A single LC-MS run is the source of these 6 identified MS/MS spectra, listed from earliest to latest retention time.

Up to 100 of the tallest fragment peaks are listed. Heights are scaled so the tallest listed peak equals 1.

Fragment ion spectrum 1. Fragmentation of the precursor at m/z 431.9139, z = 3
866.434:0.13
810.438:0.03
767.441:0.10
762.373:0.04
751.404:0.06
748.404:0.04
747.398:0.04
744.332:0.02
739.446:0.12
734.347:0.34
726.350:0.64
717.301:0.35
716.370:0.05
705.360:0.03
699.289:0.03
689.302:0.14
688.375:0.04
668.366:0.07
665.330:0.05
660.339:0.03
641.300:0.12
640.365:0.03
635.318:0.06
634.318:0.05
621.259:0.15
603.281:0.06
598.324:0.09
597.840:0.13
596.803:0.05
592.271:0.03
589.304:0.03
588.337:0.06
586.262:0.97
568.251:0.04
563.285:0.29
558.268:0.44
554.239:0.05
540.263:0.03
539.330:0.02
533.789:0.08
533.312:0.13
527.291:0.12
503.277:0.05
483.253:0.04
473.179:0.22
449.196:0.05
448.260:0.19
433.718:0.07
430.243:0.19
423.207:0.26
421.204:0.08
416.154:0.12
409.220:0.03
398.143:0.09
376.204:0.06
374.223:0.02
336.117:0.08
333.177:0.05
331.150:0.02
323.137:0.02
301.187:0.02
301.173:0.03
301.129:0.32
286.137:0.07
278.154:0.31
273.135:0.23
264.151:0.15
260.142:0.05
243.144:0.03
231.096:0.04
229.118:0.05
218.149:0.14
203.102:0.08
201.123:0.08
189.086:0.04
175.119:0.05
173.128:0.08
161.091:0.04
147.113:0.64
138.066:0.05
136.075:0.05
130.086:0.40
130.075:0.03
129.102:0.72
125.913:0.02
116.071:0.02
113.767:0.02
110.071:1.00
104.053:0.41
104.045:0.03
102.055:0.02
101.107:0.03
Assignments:
y(1) +R 175.119
y(4) +PSA 430.243
y(5) +P 527.291
y(5)++ 264.151
y(8) +PSV 810.438
y(10)++ +VR 533.312
y(11)++ +E 597.840
b(2) +VE 229.118
b(6) 668.366
b(7) +V 767.441
a(2) 201.123
a(7) 739.446
Imm-E 102.055
Putative IDs: {"VEVRPSVPPSAR": 0.90}
Monoisotopic mass: 1292.7201 Da; Precursor error: -0.2 ppm; Explained intensity: 10%; Bonds covered: 7 of 11; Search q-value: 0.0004
Another precursor seems to contribute: HYDGLMK/2 at m/z 432.21, with y(1) 147.113, y(2) 278.154, b(2) 301.129, b(3) 416.154, y(4) 448.260, b(4) 473.179, y(5) 563.285, b(5) 586.262, b(6) 717.301, y(6) 726.350

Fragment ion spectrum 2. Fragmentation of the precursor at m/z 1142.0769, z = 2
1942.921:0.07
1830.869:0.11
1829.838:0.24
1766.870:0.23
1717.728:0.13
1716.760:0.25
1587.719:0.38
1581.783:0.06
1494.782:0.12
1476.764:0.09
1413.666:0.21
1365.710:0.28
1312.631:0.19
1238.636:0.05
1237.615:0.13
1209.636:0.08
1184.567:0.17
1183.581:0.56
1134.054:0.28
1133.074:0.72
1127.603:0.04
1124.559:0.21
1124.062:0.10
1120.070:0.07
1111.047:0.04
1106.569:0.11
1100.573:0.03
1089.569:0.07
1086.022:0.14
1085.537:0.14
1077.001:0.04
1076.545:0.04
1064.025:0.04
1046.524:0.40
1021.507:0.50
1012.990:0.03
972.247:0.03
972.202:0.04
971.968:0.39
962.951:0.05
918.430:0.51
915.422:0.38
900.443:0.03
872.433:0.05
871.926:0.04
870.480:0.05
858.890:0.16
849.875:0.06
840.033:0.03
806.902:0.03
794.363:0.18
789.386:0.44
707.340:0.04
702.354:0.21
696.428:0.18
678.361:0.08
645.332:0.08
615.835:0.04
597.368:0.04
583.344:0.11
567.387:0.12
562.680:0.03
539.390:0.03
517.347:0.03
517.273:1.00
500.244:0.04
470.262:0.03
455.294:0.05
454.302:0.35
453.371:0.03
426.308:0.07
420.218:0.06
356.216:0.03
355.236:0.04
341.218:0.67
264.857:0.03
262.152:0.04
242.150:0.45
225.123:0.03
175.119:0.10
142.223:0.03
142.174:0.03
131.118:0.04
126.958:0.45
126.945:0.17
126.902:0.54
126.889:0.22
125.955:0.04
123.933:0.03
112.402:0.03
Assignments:
y(1) +R 175.119
y(2) +S 262.152
y(4) +GT 420.218
y(5) +P 517.273
y(6) +Q 645.332
y(7) +G 702.354
y(8) +S 789.386
y(9) +E 918.430
y(10) +K 1046.524
y(11) +H 1183.581
y(12) +E 1312.631
y(13) +T 1413.666
y(13)++ 707.340
y(14) +C[+71.0371] 1587.719
y(14)++ 794.363
y(15) +E 1716.760
y(15)++ 858.890
y(16) +L 1829.838
y(16)++ 915.422
y(17) +I 1942.921
y(17)++ 971.968
y(18)++ +V 1021.507
y(19)++ +Q 1085.537
b(2) +IQ 242.150
b(3) +V 341.218
b(4) +I 454.302
b(5) +L 567.387
b(6) +E 696.428
b(7) +C[+71.0371] 870.480
b(9) +TE 1100.573
b(10) +H 1237.615
b(11) +K 1365.710
b(12) +E 1494.782
b(13) +S 1581.783
b(15) +GQ 1766.870
y(5)-NH3 500.244
y(15)-H2O++ 849.875
y(17)-H2O++ 962.951
y(18)-NH3++ 1012.990
y(19)-NH3++ 1077.001
b(2)-NH3 225.123
b(12)-H2O 1476.764
a(4) 426.308
a(5) 539.390
a(10) 1209.636
parent-H2O++ 1133.074
ILE internal 356.216
Putative IDs: {"IQVILEC[+71.0371]TEHKESGQPGTSR": 0.90}

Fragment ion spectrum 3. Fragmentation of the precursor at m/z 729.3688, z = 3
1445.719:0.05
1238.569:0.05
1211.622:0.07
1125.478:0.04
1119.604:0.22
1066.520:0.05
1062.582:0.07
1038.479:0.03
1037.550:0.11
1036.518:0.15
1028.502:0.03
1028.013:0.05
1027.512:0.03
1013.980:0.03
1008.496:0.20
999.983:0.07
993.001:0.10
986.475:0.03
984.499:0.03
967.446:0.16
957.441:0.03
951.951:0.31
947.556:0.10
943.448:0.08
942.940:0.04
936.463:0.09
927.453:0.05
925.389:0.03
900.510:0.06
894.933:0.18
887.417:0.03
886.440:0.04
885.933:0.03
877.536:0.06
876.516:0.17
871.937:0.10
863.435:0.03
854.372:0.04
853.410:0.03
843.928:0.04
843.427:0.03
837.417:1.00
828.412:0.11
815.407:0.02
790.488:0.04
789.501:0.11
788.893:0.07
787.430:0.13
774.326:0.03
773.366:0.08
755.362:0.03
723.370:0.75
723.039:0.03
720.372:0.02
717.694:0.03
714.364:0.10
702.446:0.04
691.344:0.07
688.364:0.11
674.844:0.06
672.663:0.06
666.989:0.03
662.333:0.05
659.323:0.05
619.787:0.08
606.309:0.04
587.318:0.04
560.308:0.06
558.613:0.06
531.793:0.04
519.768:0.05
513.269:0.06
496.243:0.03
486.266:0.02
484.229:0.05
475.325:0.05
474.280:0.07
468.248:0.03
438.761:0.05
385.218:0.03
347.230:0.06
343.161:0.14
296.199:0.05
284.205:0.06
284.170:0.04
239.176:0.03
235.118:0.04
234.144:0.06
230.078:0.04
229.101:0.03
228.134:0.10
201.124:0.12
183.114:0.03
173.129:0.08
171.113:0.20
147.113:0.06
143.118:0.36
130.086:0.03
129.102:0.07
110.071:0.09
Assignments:
y(1) +K 147.113
y(2) +H 284.170
y(3) +T 385.218
y(4) +T 486.266
y(5) +T 587.318
y(6) +T 688.364
y(7) +V 787.430
y(8) +I 900.510
y(10) +C[+71.0371]H 1211.622
y(10)++ 606.309
y(11)++ +H 674.844
y(12) +P 1445.719
y(12)++ 723.370
y(13)++ +M 788.893
y(14)++ +P 837.417
y(15)++ +D 894.933
y(17)++ +LN 1008.496
y(17)+++ 672.663
b(2) +GI 171.113
b(5) +LND 513.269
b(17)++ 951.951
y(1)-H2O 129.102
y(1)-NH3 130.086
y(12)-H2O++ 714.364
y(14)-H2O++ 828.412
y(15)-H2O++ 885.933
y(17)-NH3++ 999.983
b(5)-NH3 496.243
b(17)-NH3++ 943.448
a(2) 143.118
VT-CO internal 173.129
VT-H2O internal 183.114
VT internal 201.124
LN internal 228.134
PM internal 229.101
ND internal 230.078
PH internal 235.118
LND internal 343.161
Imm-H 110.071
y(15)-H2O++ M+1 886.440
Putative IDs: {"GILNDPMPHC[+71.0371]HIVTTTTHK": 0.90}

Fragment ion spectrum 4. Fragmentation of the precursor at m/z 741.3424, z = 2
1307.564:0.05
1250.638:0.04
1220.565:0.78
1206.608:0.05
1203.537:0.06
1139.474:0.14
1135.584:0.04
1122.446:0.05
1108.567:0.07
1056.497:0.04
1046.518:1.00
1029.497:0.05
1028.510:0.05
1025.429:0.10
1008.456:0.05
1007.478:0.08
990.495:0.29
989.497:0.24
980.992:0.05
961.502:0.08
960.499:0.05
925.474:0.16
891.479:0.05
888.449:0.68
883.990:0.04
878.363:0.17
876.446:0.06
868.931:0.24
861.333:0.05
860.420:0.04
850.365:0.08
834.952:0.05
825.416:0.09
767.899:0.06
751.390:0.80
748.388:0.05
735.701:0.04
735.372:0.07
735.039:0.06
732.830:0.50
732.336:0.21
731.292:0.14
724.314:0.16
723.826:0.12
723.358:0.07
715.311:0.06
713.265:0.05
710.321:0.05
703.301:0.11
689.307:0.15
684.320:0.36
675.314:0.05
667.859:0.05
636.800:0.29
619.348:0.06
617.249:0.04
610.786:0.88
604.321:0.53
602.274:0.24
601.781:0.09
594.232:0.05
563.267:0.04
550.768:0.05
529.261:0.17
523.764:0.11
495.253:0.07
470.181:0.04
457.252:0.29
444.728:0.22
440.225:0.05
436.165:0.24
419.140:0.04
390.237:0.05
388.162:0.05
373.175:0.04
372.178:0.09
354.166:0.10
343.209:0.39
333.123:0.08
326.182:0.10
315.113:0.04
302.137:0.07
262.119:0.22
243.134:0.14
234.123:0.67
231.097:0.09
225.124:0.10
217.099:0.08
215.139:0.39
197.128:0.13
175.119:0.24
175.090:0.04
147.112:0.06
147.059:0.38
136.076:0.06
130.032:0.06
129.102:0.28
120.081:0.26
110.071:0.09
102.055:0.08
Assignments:
y(1) +R 175.119
y(3) +PA 343.209
y(4) +N 457.252
y(5) +F 604.321
y(6) +F 751.390
y(7) +H 888.449
y(7)++ 444.728
y(8) +T 989.497
y(8)++ 495.253
y(9) +G 1046.518
y(9)++ 523.764
y(10) +C[+71.0371] 1220.565
y(10)++ 610.786
y(11)++ +F 684.320
b(2) +NF 262.119
b(3) +C[+71.0371] 436.165
b(5) +GT 594.232
b(6) +H 731.292
b(7) +F 878.363
b(8) +F 1025.429
b(9) +N 1139.474
b(11) +PA 1307.564
y(3)-NH3 326.182
y(4)-NH3 440.225
y(9)-H2O 1028.510
y(9)-NH3 1029.497
y(10)-NH3 1203.537
y(10)-H2O++ 601.781
y(10)-NH3++ 602.274
y(11)-H2O++ 675.314
b(3)-NH3 419.140
b(7)-NH3 861.333
b(9)-NH3 1122.446
a(2) 234.123
a(6) 703.301
a(7) 850.365
parent-H2O++ 732.336
parent-NH3++ 732.830
C[+71.0371]GT-H2O internal 315.113
C[+71.0371]GT internal 333.123
C[+71.0371]GTH internal 470.181
Imm-H 110.071
Imm-F 120.081
y(8) M+1 990.495
Putative IDs: {"NFC[+71.0371]GTHFFNPAR": 0.90}

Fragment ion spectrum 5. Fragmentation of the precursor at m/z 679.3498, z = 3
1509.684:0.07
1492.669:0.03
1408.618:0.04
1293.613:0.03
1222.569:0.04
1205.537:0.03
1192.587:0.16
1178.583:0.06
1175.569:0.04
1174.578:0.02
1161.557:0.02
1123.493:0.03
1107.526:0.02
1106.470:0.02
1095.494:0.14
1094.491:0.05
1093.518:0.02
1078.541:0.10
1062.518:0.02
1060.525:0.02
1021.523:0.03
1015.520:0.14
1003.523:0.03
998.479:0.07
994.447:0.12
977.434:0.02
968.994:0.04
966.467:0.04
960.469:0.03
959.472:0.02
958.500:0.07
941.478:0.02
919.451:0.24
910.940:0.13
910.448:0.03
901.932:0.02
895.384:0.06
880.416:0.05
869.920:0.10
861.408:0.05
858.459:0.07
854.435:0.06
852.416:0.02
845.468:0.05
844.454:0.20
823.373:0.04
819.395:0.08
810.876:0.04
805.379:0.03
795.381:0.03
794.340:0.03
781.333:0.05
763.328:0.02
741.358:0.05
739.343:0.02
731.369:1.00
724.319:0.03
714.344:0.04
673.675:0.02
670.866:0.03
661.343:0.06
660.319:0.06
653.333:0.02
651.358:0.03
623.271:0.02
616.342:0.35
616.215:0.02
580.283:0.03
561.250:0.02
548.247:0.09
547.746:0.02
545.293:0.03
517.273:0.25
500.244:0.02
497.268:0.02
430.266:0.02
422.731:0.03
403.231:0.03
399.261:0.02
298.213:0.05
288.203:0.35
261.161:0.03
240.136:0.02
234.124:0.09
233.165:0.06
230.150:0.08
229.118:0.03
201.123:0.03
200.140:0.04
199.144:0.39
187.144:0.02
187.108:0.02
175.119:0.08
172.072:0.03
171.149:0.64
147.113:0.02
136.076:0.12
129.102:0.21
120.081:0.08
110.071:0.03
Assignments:
y(1) +R 175.119
y(2) +L 288.203
y(3) +D 403.231
y(4) +N 517.273
y(5) +V 616.342
y(6) +D 731.369
y(7) +I 844.454
y(7)++ 422.731
y(8) +N 958.500
y(9) +G 1015.520
y(10) +Y 1178.583
y(11) +D 1293.613
y(13) +TD 1509.684
y(14)++ +K 819.395
y(15)++ +T 869.920
y(15)+++ 580.283
y(16)++ +V 919.451
y(17)++ +V 968.994
b(2) +VV 199.144
b(3) +V 298.213
b(4) +T 399.261
b(8) 858.459
b(9) +Y 1021.523
b(10) +G 1078.541
b(11) +N 1192.587
b(12)++ +I 653.333
y(4)-NH3 500.244
y(6)-NH3 714.344
y(8)-NH3 941.478
y(10)-NH3 1161.557
y(13)-NH3 1492.669
y(14)-NH3++ 810.876
y(15)-NH3++ 861.408
y(16)-H2O++ 910.448
y(16)-NH3++ 910.940
y(17)-NH3++ 960.469
b(10)-H2O 1060.525
b(11)-H2O 1174.578
b(11)-NH3 1175.569
a(2) 171.149
parent-NH3+++ 673.675
GN internal 172.072
VT internal 201.123
ID internal 229.118
TK internal 230.150
VTKT internal 430.266
Imm-Y 136.076
Putative IDs: {"VVVTKTDDYGNIDVNDLR": 0.99}
Monoisotopic mass: 2035.0222 Da; Precursor error: +2.6 ppm; Explained intensity: 70%; Bonds covered: 16 of 17; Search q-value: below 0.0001

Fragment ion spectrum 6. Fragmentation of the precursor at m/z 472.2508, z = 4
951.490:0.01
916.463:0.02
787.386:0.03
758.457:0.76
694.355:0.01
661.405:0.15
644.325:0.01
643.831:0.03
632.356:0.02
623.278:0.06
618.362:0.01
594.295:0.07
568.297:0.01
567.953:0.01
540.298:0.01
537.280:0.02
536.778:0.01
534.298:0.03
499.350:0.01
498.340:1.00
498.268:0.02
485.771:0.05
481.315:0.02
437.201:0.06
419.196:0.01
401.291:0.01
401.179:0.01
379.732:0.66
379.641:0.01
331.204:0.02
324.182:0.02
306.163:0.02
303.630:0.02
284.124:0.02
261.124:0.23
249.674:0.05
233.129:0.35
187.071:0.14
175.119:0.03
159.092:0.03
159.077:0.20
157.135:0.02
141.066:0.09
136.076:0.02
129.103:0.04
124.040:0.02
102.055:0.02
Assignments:
y(1) +R 175.119
y(2) +M 306.163
y(3) +M 437.201
y(4) +W 623.278
y(7) +PPV 916.463
y(8)++ +R 536.778
y(9)++ +D 594.295
y(10)++ +V 643.831
y(11)++ +T 694.355
y(13)++ +GE 787.386
y(14)+++ +K 567.953
b(9)++ 485.771
b(9)+++ 324.182
b(10)++ +P 534.298
b(12)++ +PV 632.356
y(4)-NH3++ 303.630
a(2) 157.135
Imm-E 102.055
Imm-W 159.092
y(8)++ M+1 537.280
Putative IDs: {"ALKGETVDRPPVWMMR": 0.90}
Monoisotopic mass: 1884.9702 Da; Precursor error: +2.0 ppm; Explained intensity: 13%; Bonds covered: 12 of 15; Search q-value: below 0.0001

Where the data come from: Organisms in this study: Cellulophaga lytica and Pseudosulfitobacter pseudonitzschiae. The study examines how coculture on agar affects the proteomes of the marine bacteria Pseudosulfitobacter pseudonitzschiae SW and Cellulophaga lytica PlyA2, which interact through microbial hitchhiking. Monocultures of each strain and cocultures were grown on rich marine agar, with four biological replicate plates per condition, and analysed by label-free shotgun proteomics. Digestion was done with trypsin. Acquisition: HCD on Orbitrap Exploris 480.